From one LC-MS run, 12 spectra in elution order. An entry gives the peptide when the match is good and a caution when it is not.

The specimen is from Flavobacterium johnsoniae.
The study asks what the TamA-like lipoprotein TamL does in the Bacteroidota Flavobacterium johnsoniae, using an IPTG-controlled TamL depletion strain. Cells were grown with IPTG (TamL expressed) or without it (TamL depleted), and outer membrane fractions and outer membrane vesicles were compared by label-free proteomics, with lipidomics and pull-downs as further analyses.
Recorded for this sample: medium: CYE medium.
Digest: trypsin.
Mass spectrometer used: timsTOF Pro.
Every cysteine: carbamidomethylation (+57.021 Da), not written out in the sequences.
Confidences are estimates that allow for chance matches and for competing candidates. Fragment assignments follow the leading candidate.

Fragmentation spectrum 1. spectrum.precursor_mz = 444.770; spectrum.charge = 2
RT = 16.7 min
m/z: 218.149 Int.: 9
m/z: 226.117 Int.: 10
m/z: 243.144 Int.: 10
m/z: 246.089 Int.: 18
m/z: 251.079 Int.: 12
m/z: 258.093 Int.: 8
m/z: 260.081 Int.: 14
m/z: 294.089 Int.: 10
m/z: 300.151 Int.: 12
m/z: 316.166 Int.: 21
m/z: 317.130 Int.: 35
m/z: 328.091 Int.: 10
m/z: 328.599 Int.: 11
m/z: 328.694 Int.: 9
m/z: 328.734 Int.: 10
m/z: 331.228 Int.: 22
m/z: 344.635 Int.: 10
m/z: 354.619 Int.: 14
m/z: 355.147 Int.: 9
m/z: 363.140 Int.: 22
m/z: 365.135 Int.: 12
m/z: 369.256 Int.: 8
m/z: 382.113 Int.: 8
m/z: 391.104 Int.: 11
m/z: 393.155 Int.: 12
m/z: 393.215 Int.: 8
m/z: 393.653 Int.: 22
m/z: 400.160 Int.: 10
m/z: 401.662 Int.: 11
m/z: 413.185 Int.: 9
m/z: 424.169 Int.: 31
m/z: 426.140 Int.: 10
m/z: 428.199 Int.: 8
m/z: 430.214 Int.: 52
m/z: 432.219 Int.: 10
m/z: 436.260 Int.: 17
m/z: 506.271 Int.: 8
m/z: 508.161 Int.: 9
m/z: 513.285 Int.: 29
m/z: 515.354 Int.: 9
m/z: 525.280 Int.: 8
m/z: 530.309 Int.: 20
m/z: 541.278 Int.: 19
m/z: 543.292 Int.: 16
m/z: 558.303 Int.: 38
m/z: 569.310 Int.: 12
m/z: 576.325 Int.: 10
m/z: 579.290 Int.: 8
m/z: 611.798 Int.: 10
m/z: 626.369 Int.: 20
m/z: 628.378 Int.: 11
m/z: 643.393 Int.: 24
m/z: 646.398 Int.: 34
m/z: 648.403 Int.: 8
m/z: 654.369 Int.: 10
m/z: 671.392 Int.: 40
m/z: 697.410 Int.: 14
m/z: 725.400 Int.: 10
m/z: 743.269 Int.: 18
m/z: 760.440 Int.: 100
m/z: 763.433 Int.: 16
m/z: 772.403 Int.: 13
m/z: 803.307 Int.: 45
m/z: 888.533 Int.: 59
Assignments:
218.149,y2
226.117,b2-NH3
243.144,b2
316.166,int MAL
317.130,int NMA
331.228,y3
428.199,b4-NH3
430.214,int NMAL
436.260,parent-NH3 2+
515.354,y5
530.309,a5
541.278,b5-NH3
558.303,b5
643.393,a6
646.398,y6
654.369,b6-NH3
671.392,b6
725.400,b7-NH3
760.440,y7
888.533,parent
Peptide call: KNMALIAK
Confidence: high, 98%
Theoretical neutral mass: 887.5263 Da | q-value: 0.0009

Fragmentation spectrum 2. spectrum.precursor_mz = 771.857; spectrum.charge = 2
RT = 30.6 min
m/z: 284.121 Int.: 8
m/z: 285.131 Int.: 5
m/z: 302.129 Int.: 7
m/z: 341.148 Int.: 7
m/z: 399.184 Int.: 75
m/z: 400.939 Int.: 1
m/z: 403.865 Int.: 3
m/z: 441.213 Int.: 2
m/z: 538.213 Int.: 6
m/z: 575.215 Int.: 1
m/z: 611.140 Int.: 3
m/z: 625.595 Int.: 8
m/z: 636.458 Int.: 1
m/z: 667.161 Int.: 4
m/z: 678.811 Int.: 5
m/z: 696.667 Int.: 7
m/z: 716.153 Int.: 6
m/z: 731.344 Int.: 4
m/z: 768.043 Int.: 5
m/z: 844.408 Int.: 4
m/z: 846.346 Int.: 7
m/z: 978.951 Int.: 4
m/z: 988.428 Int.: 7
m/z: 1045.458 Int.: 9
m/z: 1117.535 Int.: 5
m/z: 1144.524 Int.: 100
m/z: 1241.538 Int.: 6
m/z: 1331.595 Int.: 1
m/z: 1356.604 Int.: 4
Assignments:
399.184,b3
1144.524,y9
Peptide call: (-17.03)-QMRDYMIDVFNK
Confidence: very low, 35%
Lower-ranked matches: anything else (medium, 65%)

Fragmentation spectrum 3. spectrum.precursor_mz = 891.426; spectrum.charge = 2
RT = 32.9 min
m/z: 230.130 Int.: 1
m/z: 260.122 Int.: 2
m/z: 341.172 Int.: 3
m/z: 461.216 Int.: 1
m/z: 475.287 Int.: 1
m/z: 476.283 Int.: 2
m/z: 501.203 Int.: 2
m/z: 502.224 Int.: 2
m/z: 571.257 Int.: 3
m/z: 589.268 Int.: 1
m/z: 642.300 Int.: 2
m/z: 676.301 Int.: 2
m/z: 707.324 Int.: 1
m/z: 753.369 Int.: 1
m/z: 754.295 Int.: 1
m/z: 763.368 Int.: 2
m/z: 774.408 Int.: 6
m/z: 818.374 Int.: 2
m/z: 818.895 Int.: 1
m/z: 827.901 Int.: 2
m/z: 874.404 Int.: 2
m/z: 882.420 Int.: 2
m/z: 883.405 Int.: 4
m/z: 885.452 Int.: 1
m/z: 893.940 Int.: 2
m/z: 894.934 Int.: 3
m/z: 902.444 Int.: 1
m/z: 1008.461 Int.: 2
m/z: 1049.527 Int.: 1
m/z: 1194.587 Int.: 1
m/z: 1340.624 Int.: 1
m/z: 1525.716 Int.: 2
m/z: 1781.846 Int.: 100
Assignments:
475.287,y4
571.257,b7-H2O
589.268,b7
676.301,b8
763.368,y14 2+
774.408,y7
818.374,b17 2+
818.895,y16-NH3 2+
882.420,parent-H2O 2+
902.444,y8
1008.461,b11
1049.527,y9
1340.624,y12
1525.716,y14
1781.846,parent
Peptide call: GAGAQGFSGFQPSDAKEK
Confidence: high, 99%
Theoretical neutral mass: 1780.8380 Da | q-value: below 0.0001

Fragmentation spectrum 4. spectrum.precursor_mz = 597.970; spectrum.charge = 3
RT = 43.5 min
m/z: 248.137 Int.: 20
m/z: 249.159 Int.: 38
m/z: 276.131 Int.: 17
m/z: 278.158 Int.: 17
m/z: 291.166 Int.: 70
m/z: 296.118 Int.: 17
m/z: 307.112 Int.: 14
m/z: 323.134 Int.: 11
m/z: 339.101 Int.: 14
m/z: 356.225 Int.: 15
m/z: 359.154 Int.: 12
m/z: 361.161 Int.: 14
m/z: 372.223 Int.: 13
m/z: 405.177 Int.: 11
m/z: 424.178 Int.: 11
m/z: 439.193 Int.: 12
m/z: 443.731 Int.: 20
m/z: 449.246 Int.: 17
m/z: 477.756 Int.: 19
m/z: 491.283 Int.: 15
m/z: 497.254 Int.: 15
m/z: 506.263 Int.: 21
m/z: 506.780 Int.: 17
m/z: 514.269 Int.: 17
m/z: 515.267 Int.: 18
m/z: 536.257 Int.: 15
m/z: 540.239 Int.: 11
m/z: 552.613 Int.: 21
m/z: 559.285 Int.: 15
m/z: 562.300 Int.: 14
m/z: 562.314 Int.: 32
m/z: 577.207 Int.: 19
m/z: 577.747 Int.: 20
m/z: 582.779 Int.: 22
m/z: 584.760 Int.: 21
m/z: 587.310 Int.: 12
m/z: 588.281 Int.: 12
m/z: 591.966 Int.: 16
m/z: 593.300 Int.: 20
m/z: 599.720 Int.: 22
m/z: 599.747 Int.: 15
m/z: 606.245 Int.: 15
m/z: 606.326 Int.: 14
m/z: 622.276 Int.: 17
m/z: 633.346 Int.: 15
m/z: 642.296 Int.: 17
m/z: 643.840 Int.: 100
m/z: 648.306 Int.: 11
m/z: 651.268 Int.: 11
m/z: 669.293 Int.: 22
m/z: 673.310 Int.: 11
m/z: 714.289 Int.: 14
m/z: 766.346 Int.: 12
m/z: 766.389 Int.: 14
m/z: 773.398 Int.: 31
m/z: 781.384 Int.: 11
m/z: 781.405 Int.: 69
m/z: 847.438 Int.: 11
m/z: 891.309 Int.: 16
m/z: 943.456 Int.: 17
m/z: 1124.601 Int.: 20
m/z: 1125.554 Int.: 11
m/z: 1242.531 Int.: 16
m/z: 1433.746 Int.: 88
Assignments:
291.166,y3
359.154,b3
372.223,y4-H2O
405.177,int EQF
491.283,y5
497.254,y10-NH3 2+
562.314,y11 2+
587.310,y6-H2O
591.966,parent-H2O 3+
643.840,y12 2+
651.268,b5-H2O
669.293,b5
781.405,y14 2+
1433.746,y13
Peptide call: TEQFYLGGKYNTVSGK
Confidence: fairly high, 90%
Theoretical neutral mass: 1790.8839 Da | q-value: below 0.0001

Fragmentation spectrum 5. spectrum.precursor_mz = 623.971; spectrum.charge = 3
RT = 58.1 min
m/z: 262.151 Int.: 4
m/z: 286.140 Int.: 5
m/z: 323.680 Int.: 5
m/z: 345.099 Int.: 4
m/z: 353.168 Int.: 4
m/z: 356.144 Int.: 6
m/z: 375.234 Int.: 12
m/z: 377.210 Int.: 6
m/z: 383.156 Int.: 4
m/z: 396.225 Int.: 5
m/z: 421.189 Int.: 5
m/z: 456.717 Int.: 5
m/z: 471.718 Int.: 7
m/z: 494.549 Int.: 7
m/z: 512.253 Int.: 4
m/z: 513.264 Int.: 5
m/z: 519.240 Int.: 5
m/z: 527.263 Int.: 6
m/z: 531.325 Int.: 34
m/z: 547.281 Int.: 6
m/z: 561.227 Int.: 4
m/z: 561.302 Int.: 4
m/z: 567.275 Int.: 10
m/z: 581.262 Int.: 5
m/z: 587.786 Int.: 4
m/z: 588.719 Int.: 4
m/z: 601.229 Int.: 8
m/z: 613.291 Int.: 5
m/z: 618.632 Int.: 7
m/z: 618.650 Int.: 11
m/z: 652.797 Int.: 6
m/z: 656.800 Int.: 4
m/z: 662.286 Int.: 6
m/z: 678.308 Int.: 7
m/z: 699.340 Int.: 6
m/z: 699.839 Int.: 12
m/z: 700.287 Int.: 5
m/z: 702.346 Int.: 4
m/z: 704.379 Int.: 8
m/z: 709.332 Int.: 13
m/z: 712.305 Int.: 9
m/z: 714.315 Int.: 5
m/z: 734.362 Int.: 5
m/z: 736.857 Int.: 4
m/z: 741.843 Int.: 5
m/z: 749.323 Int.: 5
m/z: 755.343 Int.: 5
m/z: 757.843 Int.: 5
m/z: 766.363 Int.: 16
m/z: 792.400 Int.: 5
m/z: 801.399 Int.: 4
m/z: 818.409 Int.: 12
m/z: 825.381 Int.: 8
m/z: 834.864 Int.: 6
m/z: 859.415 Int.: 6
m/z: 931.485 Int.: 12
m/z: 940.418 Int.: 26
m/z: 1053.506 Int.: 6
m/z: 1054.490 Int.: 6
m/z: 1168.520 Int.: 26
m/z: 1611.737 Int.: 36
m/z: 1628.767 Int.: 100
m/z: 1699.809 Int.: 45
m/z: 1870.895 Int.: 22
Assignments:
396.225,int LAPN
567.275,y15 3+
652.797,y11 2+
678.308,y6
702.346,b13-NH3 2+
709.332,y12 2+
757.843,y13-NH3 2+
766.363,y13 2+
1611.737,y14-NH3
1628.767,y14
1699.809,y15
Peptide call: GLAPNIDNFHLNNTSDK
Confidence: fairly high, 90%
Theoretical neutral mass: 1868.9017 Da | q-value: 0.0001

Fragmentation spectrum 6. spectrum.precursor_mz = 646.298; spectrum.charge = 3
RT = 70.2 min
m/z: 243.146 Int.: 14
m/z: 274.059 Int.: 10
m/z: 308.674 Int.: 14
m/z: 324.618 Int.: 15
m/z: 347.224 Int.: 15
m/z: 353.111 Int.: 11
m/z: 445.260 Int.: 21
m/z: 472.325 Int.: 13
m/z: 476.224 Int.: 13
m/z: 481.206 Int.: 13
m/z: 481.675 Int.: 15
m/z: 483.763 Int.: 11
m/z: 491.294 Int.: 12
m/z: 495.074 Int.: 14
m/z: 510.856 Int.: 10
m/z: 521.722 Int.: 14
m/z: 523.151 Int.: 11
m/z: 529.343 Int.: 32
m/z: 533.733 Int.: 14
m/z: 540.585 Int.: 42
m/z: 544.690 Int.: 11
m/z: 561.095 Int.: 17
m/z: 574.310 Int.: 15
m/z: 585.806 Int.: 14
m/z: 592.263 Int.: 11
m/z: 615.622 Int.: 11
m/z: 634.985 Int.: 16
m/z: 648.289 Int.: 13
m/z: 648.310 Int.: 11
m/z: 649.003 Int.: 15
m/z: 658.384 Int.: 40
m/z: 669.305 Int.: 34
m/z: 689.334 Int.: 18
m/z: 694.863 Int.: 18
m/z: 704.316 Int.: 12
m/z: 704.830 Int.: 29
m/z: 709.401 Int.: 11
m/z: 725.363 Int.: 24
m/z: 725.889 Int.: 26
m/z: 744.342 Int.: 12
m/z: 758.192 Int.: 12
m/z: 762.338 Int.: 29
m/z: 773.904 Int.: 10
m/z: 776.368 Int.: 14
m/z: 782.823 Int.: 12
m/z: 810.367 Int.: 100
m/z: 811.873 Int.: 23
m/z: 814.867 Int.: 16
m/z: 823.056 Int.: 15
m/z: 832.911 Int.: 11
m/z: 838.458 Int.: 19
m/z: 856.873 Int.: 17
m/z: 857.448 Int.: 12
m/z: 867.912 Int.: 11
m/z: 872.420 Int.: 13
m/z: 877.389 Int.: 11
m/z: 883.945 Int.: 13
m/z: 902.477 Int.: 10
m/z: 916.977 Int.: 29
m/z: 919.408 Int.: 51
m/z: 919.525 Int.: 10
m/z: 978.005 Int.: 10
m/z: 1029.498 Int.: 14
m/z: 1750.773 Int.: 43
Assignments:
445.260,y4
476.224,y8 2+
533.733,y9 2+
540.585,y14 3+
574.310,y5
689.334,y6
704.316,y12 2+
810.367,y14 2+
919.408,y16 2+
1750.773,y15
Peptide call: VSMPDIDIDFDDEGRGR
Confidence: high, 99%
Theoretical neutral mass: 1935.8633 Da | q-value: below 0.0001

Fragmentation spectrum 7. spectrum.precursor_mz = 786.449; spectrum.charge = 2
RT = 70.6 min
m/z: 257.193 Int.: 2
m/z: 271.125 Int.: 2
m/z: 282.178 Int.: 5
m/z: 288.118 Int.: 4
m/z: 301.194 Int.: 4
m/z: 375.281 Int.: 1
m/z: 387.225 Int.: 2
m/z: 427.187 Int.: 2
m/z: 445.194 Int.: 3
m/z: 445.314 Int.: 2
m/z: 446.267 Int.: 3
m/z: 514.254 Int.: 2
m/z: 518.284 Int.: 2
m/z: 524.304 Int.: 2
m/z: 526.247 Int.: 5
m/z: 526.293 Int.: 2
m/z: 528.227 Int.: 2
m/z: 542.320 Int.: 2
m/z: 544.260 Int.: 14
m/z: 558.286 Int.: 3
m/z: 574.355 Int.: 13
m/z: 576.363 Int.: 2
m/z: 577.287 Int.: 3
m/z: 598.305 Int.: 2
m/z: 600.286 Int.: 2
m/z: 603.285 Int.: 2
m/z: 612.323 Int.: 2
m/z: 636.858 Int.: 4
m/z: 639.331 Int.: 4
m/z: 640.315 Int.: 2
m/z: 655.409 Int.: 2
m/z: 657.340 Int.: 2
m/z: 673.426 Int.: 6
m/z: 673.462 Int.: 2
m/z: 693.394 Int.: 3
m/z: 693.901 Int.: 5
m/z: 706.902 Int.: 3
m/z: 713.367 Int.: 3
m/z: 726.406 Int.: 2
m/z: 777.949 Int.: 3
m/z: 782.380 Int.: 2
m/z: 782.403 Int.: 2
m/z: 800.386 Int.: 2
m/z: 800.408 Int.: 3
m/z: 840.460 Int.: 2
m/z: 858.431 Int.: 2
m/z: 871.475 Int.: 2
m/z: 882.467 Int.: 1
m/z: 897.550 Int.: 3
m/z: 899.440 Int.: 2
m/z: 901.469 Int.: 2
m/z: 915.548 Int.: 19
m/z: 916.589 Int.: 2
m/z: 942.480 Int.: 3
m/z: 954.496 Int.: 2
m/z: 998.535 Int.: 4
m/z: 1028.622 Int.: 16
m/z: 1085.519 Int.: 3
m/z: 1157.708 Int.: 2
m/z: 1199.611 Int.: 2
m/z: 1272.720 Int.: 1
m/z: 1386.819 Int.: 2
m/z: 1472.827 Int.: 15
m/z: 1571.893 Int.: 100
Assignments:
282.178,b3-H2O
445.194,int SLDE
445.314,y4
526.247,b5-H2O
544.260,b5
574.355,y5
636.858,y11 2+
639.331,b6-H2O
655.409,y6-H2O
657.340,b6
673.426,y6
693.394,y12 2+
777.949,parent-NH3 2+
897.550,y8-H2O
915.548,y8
998.535,b9
1028.622,y9
1272.720,y11
1472.827,y13
1571.893,parent
Peptide call: VSLDELELVEAVKK
Confidence: high, 99%
Theoretical neutral mass: 1570.8818 Da | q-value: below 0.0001

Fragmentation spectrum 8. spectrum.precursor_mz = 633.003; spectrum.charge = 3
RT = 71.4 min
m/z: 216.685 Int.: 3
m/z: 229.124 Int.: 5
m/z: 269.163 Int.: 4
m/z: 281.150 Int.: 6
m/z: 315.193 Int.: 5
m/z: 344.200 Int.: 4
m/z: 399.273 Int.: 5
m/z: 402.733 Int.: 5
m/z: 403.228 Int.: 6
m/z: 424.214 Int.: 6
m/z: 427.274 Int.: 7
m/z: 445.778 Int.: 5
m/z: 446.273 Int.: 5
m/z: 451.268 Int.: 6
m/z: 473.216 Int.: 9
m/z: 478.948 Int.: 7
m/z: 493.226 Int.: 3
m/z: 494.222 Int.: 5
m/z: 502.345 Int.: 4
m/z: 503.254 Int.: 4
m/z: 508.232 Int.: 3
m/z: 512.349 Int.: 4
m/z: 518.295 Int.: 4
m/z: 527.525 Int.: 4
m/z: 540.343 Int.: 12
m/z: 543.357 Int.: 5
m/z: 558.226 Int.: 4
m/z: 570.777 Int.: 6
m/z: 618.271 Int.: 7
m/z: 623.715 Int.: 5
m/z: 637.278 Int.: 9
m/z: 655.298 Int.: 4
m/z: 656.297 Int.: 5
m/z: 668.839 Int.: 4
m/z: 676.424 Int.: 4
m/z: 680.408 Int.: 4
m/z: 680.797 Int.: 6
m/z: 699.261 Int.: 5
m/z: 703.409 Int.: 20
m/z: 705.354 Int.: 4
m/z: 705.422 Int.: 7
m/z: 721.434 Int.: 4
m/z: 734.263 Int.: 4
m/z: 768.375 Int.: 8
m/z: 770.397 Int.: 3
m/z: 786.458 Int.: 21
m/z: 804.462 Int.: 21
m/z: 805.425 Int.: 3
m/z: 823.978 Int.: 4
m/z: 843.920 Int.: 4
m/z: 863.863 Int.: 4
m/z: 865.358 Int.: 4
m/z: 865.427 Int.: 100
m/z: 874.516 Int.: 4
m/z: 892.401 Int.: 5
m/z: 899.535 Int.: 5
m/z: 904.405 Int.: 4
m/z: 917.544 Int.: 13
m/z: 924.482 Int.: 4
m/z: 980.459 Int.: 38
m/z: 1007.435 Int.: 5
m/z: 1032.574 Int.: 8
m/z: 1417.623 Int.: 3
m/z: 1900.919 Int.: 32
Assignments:
399.273,a4
402.733,b7 2+
424.214,y7-H2O 2+
427.274,b4
493.226,int YTID
508.232,y4-H2O
518.295,int QLLY
540.343,b5
637.278,y5-H2O
655.298,y5
703.409,b6
768.375,y6
786.458,b7-H2O
804.462,b7
865.427,y7
899.535,b8-H2O
917.544,b8
980.459,y8
1032.574,b9
Peptide call: KGQLLYTIDPLEYDTK
Confidence: high, 99%
Theoretical neutral mass: 1895.9880 Da | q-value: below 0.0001

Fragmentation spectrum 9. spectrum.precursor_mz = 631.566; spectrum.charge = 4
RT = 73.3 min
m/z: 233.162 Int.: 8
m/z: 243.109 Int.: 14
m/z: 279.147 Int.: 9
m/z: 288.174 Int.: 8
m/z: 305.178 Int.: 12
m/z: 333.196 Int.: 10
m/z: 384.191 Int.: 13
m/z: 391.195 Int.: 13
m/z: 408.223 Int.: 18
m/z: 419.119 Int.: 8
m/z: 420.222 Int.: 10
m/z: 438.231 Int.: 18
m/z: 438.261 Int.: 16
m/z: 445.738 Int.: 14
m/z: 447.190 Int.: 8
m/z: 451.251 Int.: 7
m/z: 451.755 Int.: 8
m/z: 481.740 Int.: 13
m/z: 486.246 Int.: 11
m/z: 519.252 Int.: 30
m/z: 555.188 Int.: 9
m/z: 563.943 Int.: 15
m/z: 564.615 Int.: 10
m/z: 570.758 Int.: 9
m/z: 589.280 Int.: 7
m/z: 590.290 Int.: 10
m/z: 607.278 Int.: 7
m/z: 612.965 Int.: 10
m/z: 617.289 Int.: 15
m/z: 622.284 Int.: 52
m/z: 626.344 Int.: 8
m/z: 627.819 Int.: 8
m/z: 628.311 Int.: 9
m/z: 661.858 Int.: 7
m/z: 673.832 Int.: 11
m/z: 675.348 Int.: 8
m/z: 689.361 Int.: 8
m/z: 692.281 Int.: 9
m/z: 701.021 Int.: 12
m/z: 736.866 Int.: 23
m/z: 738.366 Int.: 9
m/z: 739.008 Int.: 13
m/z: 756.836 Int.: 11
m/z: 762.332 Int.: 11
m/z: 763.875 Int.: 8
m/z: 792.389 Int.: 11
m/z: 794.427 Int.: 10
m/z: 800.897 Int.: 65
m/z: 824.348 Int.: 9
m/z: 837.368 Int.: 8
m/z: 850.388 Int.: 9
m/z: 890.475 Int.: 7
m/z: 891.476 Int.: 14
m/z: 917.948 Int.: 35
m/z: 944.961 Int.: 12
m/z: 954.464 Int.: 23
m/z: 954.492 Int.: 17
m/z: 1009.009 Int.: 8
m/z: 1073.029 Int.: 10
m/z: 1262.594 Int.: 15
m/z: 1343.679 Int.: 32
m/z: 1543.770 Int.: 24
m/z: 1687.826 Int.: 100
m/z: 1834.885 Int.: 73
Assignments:
243.109,int NQ
305.178,y3
391.195,b3
519.252,b4
689.361,b6
736.866,y12 2+
763.875,y13-NH3 2+
792.389,y14-NH3 2+
800.897,y14 2+
917.948,y16 2+
944.961,y17-NH3 2+
954.492,y8
1343.679,y11
1543.770,y13
1687.826,y15
1834.885,y16
Peptide call: YINQVAFSGAEEFLDKYKDSAK
Confidence: fairly high, 90%
Theoretical neutral mass: 2522.2329 Da | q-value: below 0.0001

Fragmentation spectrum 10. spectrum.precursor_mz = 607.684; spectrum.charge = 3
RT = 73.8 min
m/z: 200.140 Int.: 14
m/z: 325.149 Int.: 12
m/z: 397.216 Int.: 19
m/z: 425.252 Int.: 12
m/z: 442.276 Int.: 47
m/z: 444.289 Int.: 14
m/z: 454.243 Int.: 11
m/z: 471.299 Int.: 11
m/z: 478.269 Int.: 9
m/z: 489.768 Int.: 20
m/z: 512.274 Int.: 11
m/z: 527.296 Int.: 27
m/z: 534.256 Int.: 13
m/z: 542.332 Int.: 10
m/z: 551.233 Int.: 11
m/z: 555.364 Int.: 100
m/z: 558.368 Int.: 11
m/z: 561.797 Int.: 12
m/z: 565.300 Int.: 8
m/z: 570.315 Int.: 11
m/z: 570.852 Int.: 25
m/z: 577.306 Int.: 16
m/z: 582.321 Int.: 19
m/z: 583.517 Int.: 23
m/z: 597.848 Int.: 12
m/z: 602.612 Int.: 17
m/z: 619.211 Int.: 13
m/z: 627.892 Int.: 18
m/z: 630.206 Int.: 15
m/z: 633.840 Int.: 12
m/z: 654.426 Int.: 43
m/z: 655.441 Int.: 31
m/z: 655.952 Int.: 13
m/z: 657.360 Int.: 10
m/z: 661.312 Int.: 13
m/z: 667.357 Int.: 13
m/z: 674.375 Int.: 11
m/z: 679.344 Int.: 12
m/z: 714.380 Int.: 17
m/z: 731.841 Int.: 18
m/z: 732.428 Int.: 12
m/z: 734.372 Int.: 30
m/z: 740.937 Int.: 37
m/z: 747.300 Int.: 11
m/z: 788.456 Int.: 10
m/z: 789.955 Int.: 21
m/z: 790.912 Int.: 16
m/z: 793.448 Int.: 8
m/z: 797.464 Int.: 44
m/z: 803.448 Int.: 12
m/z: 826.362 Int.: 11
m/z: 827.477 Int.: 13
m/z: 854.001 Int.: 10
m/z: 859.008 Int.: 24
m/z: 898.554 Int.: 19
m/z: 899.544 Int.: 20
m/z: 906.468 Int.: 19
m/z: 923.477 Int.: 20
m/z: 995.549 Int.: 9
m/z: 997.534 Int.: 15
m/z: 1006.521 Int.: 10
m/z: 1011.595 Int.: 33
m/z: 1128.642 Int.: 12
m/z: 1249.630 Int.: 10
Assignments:
200.140,a2
325.149,b3-NH3
425.252,y4-NH3
442.276,y4
555.364,y5
570.852,y10 2+
582.321,int PELKN
633.840,b11 2+
654.426,y6
788.456,y14-H2O 2+
797.464,y14 2+
854.001,y15 2+
898.554,y8
906.468,b8-NH3
923.477,b8
995.549,y9-NH3
Peptide call: NLNPELKNPFVIPGIR
Confidence: fairly high, 90%
Theoretical neutral mass: 1820.0309 Da | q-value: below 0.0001

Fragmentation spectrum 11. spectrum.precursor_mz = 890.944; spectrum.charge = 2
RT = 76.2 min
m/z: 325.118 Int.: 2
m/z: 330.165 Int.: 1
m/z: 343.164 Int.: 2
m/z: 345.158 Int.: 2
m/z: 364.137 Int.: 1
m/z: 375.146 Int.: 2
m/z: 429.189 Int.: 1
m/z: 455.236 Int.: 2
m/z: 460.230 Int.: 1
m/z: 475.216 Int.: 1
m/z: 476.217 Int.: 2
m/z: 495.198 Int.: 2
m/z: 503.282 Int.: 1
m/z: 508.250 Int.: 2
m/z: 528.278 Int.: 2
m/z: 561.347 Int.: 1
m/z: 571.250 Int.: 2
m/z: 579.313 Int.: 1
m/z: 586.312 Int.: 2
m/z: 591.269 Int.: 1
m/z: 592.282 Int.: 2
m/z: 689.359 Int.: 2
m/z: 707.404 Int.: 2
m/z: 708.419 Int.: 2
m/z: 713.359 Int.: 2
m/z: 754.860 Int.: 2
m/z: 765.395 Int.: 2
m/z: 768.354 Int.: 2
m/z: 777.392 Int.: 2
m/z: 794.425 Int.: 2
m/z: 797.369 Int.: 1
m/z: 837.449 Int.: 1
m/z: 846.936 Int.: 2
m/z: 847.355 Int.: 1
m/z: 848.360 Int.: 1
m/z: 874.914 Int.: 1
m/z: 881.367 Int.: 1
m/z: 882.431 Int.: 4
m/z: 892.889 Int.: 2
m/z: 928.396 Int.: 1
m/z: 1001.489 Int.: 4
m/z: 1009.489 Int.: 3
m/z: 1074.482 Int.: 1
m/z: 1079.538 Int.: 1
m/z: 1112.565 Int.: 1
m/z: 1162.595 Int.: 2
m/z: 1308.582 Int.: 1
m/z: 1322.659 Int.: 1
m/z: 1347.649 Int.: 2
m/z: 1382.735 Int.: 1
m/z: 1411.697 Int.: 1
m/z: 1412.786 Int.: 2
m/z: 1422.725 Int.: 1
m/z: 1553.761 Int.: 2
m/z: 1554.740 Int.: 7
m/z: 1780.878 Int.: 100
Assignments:
460.230,b4
571.250,b5-H2O
707.404,y6
768.354,b13 2+
777.392,y13 2+
882.431,parent-NH3 2+
928.396,b8-NH3
1074.482,b9
1079.538,y9
1422.725,y12
1553.761,y13
1780.878,parent
Peptide call: NIMTELENEFGKEVK
Confidence: fairly high, 90%
Theoretical neutral mass: 1779.8713 Da | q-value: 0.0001

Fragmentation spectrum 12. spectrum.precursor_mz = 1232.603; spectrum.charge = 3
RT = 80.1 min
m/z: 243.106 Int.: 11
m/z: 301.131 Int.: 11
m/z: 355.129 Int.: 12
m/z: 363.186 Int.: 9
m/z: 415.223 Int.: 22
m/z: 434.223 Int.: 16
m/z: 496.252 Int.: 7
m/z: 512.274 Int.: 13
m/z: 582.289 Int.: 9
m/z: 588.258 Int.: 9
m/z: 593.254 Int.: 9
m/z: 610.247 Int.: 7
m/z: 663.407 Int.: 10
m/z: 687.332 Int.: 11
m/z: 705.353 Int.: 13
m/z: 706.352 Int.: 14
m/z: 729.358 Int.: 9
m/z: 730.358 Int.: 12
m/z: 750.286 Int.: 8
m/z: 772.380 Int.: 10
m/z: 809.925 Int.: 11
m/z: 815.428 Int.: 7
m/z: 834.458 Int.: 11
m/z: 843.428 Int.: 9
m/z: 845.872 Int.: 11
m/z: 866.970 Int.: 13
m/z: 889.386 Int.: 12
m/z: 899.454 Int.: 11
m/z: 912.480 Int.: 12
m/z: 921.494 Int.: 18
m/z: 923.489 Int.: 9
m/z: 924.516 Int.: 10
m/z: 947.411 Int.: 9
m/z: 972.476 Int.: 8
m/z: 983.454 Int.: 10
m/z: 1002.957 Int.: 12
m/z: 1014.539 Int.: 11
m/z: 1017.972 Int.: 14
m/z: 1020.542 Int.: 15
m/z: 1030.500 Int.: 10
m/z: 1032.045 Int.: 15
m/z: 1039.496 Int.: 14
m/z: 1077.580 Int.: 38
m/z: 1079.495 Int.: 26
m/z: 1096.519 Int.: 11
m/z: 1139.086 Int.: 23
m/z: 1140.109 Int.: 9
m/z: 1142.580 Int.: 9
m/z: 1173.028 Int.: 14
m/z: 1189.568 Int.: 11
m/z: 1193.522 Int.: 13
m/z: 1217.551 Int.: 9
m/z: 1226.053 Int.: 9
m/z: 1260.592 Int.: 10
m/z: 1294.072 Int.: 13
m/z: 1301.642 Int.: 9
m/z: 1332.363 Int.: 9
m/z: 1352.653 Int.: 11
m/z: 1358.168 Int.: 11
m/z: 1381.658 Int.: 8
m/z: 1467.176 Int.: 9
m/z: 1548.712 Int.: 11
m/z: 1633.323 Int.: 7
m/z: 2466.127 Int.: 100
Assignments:
363.186,y3
415.223,b4
434.223,y4
809.925,y17 2+
834.458,y8
921.494,y9
1020.542,y10
1077.580,y11
1079.495,b9
1193.522,b10
Peptide call: SDVLWNNSYNDINTASGIIENGAAVGVSSSLIAESK
Confidence: fairly high, 90%
Theoretical neutral mass: 3694.7962 Da | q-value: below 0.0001